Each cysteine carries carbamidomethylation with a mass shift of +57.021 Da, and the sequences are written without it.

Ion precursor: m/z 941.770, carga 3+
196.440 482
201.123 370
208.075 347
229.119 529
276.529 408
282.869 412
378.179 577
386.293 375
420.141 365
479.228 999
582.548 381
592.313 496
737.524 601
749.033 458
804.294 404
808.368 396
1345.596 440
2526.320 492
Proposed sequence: HSAPGLLSMANSGPGTNGCQFFITCAK, 60%; alternatively something unlisted, 40%
Precursor neutral mass: 2822.288 Da
Fragment assignments: 201.123 (y2-NH3+), 378.179 (y3+), 479.228 (y4+), 592.313 (y5+), 1345.596 (y11+)

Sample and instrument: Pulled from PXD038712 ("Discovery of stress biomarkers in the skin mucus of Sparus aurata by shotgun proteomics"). The sample was prepared from Sparus aurata. Sample conditions: material: skin mucus; treatment: hypoxia. Cleaved with trypsin. MS instrument: Q Exactive.